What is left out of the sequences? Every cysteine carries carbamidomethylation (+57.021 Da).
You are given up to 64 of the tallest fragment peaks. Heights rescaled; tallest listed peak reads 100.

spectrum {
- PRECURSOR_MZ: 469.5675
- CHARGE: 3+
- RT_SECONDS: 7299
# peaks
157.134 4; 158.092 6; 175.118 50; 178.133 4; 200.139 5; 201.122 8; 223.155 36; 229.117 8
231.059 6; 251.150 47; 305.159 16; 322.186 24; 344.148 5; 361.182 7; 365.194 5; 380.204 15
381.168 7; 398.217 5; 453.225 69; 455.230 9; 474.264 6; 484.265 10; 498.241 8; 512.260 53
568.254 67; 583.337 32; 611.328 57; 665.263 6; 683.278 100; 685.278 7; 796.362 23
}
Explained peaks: 175.12 = y(1) +R | 322.19 = y(2) +F | 453.23 = y(3) +M | 568.25 = y(4) +D | 683.28 = y(5) +D | 796.36 = y(6) +L | 251.15 = b(2) +HL | 398.22 = b(3) +F | 512.26 = b(5) +GG | 611.33 = b(6) +V | 158.09 = y(1)-NH3 | 305.16 = y(2)-NH3 | 665.26 = y(5)-H2O | 380.20 = b(3)-H2O | 223.16 = a(2) | 484.27 = a(5) | 583.34 = a(6) | 201.12 = LD-CO internal | 229.12 = LD internal | 231.06 = DD internal
Proposed sequence: HLFGGVLDDMFR (prob. 99%)
Mods: none; Elemental formula: C64H95N17O17S; Calculated monoisotopic mass: 1405.6813 Da; Mass error: -0.4 ppm; Matched intensity: 91%; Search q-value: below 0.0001; From protein: Acyl-homoserine-lactone synthase (SPO2287, Q5LR44); Residues: 11-22; Precursor neutral mass: 1405.681 Da

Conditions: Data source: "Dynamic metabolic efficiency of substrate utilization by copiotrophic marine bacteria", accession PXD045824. Organisms in this study: Alteromonas macleodii and Ruegeria pomeroyi DSS-3. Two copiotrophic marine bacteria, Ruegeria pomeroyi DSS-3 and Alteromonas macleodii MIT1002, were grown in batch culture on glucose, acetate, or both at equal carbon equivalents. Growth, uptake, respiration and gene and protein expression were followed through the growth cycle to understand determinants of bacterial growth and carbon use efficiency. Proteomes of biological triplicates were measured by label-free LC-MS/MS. Sample details: strain: DSS-3; material: cells; medium: acetate. The proteins underwent trypsin digestion. What were the spectra measured on? Orbitrap Fusion.